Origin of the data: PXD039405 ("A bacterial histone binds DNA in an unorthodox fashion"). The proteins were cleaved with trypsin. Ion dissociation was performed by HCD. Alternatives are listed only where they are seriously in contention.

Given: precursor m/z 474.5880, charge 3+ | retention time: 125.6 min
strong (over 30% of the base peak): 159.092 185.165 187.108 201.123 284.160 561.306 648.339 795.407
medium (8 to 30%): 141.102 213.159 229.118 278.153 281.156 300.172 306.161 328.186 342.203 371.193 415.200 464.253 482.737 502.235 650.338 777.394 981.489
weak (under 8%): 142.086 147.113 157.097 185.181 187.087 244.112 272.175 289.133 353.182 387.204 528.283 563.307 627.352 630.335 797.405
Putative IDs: {"VIDLWFSPK(+58.01)MK": "likely"}
Observed mass: 1420.742 Da
Assigned peaks: 147.113 -> y1 | 159.092 -> imm W | 185.165 -> a2 | 201.123 -> internal ID-CO | 213.159 -> b2 | 229.118 -> internal ID | 272.175 -> internal LW-CO | 278.153 -> y2 | 281.156 -> y4++ | 284.160 -> internal PK(+58.01) | 300.172 -> internal LW | 328.186 -> b3 | 342.203 -> internal IDL | 353.182 -> internal SPK(+58.01)-H2O | 371.193 -> internal SPK(+58.01) | 415.200 -> internal DLW | 464.253 -> y3 | 482.737 -> y7-NH3++ | 502.235 -> internal SPK(+58.01)M | 528.283 -> internal IDLW | 561.306 -> y4 | 627.352 -> b5 | 648.339 -> y5 | 777.394 -> y6-H2O | 795.407 -> y6 | 981.489 -> y7